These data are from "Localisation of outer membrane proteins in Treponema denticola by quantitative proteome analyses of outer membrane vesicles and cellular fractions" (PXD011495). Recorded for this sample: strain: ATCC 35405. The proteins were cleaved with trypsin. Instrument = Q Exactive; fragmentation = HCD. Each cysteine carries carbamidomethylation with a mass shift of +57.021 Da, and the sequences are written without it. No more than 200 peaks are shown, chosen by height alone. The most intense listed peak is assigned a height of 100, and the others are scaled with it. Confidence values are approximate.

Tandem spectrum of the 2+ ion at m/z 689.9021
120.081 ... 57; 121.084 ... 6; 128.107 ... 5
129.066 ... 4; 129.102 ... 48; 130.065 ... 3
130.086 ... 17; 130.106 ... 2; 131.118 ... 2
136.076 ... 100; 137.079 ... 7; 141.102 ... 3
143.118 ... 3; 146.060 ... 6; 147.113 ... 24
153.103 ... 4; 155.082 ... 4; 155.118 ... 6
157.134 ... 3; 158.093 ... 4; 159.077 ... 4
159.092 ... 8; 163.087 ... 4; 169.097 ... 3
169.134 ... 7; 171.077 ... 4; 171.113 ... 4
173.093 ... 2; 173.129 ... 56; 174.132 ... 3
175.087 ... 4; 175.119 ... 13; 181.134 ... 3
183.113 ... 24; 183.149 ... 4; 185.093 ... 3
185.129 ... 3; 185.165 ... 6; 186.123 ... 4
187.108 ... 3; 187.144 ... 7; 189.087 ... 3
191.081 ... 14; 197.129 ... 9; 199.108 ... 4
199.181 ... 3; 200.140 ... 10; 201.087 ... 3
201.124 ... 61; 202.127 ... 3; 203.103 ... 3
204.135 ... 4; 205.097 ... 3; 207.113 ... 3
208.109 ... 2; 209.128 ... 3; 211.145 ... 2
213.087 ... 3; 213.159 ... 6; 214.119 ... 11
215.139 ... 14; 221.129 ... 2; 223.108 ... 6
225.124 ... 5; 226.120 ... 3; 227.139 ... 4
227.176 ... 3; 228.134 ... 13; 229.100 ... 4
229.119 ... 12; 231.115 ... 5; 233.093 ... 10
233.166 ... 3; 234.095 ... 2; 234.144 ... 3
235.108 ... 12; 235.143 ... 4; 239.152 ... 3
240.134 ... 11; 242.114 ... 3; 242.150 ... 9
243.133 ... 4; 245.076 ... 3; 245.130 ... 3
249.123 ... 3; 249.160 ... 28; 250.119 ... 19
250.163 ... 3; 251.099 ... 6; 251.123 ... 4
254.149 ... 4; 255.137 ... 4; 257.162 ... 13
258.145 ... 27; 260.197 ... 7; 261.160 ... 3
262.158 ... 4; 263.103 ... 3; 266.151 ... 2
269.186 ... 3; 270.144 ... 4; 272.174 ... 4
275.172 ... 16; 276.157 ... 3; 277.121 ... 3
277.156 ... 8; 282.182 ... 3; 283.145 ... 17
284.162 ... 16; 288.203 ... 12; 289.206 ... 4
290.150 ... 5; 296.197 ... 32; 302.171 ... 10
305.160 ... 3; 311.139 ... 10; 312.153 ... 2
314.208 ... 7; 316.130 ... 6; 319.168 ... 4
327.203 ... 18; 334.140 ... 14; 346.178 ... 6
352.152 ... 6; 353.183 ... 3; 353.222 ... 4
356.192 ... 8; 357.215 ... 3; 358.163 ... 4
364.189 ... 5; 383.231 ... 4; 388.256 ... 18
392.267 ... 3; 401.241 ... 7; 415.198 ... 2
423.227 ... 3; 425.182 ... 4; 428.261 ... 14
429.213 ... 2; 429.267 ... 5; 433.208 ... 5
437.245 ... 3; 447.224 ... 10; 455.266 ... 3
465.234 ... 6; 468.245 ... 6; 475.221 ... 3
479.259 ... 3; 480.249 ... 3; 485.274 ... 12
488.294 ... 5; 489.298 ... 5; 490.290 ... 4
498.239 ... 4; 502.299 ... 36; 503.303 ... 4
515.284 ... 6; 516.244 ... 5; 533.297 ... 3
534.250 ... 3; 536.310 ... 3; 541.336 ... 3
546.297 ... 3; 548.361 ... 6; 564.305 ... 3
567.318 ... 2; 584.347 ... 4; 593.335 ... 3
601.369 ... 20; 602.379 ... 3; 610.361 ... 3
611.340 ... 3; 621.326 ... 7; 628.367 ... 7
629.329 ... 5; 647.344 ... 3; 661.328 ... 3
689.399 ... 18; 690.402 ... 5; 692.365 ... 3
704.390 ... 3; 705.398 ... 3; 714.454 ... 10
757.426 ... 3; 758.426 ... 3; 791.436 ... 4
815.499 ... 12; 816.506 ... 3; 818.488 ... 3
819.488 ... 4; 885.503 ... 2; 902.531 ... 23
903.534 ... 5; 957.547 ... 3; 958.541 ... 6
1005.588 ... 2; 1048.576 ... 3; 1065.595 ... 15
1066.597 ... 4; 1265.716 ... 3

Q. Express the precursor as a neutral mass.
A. Result 1377.790 Da; calc: (m/z − 1.00728) × 2.

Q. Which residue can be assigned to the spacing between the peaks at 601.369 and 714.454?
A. Taking the difference yields 113.085, in agreement with leucine or isoleucine (L/I), residue mass 113.084.

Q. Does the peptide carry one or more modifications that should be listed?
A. No, none.

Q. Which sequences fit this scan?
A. ISIYSTLVNLQK
ID confidence: secure, 99%

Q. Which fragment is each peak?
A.
| m/z | ion |
|---|---|
| 147.11 | y1 |
| 275.17 | y2 |
| 388.26 | y3 |
| 502.30 | y4 |
| 601.37 | y5 |
| 714.45 | y6 |
| 815.50 | y7 |
| 902.53 | y8 |
| 1065.60 | y9 |
| 533.30 | y9 2+ |
| 1265.72 | y11 |
| 201.12 | b2 |
| 314.21 | b3 |
| 564.31 | b5 |
| 129.10 | y1-H2O |
| 130.09 | y1-NH3 |
| 257.16 | y2-H2O |
| 258.15 | y2-NH3 |
| 485.27 | y4-NH3 |
| 584.35 | y5-NH3 |
| 885.50 | y8-NH3 |
| 1048.58 | y9-NH3 |
| 183.11 | b2-H2O |
| 296.20 | b3-H2O |
| 546.30 | b5-H2O |
| 647.34 | b6-H2O |
| 173.13 | a2 |
| 536.31 | a5 |
| 171.08 | internal-ST-H2O |
| 185.17 | internal-LV-CO |
| 186.12 | internal-VN-CO |
| 187.14 | internal-TL-CO |
| 189.09 | internal-ST |
| 197.13 | internal-TL-H2O |
| 200.14 | internal-NL-CO |
| 213.16 | internal-LV |
| 214.12 | internal-VN |
| 215.14 | internal-TL |
| 228.13 | internal-NL |
| 242.15 | internal-LQ |
| 249.16 | internal-IY-CO |
| 277.16 | internal-IY |
| 284.16 | internal-STL-H2O |
| 302.17 | internal-STL |
| 327.20 | internal-LVN |
| 334.14 | internal-YST-H2O |
| 346.18 | internal-SIY-H2O |
| 352.15 | internal-YST |
| 356.19 | internal-NLQ |
| 364.19 | internal-SIY |
| 401.24 | internal-STLV |
| 455.27 | internal-VNLQ |
| 465.23 | internal-IYST |
| 136.08 | imm Y |
| 130.11 | y1-H2O isotope |
| 137.08 | imm Y isotope |
| 174.13 | a2 isotope |
| 202.13 | b2 isotope |
| 250.16 | internal-IY-CO isotope |
| 503.30 | y4 isotope |
| 816.51 | y7 isotope |
| 903.53 | y8 isotope |
| 1066.60 | y9 isotope |

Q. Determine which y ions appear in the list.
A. y1, y2, y3, y4, y5, y6, y7, y8, y9 and y11.

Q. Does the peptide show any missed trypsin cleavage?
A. No.

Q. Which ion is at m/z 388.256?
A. The signal at m/z 388.256 corresponds to y3, namely the last 3 residues (LQK), charge 1+.